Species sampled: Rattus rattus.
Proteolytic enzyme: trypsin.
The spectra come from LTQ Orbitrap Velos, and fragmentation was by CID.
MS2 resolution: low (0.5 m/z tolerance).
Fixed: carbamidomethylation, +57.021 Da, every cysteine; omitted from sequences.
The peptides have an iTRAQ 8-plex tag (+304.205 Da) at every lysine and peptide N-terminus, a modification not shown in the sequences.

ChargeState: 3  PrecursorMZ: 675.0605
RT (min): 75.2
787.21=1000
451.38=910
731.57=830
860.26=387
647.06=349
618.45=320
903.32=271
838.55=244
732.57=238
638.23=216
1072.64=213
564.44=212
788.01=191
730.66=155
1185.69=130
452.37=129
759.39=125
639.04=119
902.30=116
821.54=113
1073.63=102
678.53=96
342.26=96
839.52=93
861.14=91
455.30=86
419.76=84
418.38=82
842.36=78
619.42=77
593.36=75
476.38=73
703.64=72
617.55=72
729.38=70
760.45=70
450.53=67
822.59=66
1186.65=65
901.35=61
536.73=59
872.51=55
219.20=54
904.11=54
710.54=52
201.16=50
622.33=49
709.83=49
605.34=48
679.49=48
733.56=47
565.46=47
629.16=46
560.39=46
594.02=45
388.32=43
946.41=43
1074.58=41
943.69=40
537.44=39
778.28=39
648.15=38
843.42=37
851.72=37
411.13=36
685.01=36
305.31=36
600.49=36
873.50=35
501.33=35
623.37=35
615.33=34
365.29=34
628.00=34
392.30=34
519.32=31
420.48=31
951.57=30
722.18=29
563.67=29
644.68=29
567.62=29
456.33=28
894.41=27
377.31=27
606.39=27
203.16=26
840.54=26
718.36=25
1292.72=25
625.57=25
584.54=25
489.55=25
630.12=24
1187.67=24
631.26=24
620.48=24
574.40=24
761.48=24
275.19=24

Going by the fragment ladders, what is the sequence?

Converting the precursor at m/z 675.0605 (3+) to neutral mass gives 2022.160 Da.

y ladder (C-terminus first), start = water + proton (19.018):
y1 451.38: +432.36 = K(+304.21)
y2 564.44: +113.06 = L/I
y3 678.53: +114.09 = N
y4 838.55: +160.02 = C(+57.02)
y5 951.57: +113.02 = L/I
y? 1292.72: +341.15 = residues left unassigned
Subtracting the last y ion from MH+: 730.45 = residues left unassigned

Start at 1.007 (a proton) and follow the b series from the N-terminus:
b1 418.38: +417.37 = L/I with the terminal +304.21
b2 519.32: +100.94 = T
b3 618.45: +99.13 = V
b4 731.57: +113.12 = L/I
b6 943.69: +212.12 = possibly D + P, or L/I + V (order not shown)
b7 1072.64: +128.95 = E
b8 1185.69: +113.05 = L/I

The steps fix LTVL<gap 212.12>ELCNLK, where a mass stands for residues that they leave open. Any L could be I.

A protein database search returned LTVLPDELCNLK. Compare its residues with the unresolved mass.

212.12 Da is PD, whose residues add up to 212.080.
Its calculated mass is 2022.164 Da, and the precursor gives 2022.160.

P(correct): 99%
Explained peaks:
ion	m/z
y1	451.38
y2	564.44
y3	678.53
y4	838.55
y4++	419.76
y5	951.57
y8	1292.72
y8++	647.06
b1	418.38
b2	519.32
b3	618.45
b4	731.57
b6	943.69
b7	1072.64
b8	1185.69
b8++	593.36
b10++	730.66
b11++	787.21
y4-NH3	821.54
b3-H2O	600.49
y1 isotope	452.37
y2 isotope	565.46
b3 isotope	619.42
y3 isotope	679.49
b4 isotope	732.57
y4-NH3 isotope	822.59
y4 isotope	839.52
b7 isotope	1073.63
b8 isotope	1186.65